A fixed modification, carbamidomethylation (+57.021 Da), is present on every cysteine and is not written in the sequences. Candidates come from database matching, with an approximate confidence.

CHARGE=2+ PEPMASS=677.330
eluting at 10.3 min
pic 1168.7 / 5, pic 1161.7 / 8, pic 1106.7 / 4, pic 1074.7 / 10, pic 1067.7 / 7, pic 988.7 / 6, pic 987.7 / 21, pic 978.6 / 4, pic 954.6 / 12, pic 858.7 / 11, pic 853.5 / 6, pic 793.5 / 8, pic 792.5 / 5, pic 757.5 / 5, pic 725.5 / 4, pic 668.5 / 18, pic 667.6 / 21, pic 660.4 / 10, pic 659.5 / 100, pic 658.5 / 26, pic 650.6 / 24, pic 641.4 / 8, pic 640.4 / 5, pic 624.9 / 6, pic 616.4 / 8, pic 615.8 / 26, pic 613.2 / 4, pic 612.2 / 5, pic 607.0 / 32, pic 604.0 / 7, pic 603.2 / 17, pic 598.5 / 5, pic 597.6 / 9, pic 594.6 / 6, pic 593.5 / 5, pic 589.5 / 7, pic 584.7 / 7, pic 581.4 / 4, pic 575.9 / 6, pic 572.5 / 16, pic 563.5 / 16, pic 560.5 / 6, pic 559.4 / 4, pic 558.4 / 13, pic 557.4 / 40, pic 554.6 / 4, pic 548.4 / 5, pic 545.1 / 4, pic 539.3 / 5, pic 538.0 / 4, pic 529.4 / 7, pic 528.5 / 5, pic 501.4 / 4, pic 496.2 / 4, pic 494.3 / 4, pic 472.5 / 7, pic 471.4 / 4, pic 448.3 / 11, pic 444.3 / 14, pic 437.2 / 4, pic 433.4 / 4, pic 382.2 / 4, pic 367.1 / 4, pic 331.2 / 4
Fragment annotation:
y5	496.2
y7	725.5
y8	853.5
y9	954.6
y10	1067.7
y11	1168.7
b5	501.4
b7	757.5
b8	858.7
b9	987.7
b10	1074.7
b11	1161.7
b9 isotope	988.7
Best match: NATLTKQTESSSS - 0.99
Mods: none; Explained intensity: 15%; Bonds covered: 10 of 12; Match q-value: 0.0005; Measured neutral mass: 1352.645 Da; Order not fixed by the main ion series: N1-A2

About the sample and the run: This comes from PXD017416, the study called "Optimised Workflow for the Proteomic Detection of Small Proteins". The sample was prepared from Bacillus subtilis subsp. subtilis str. 168. The sample: strain: 168 trp+; material: cells (intracellular proteins); extract: Arg-C digest; method: LTQ Orbitrap Elite, CID. Fragmentation type: CID. Fragment m/z values are accurate only to about 0.5.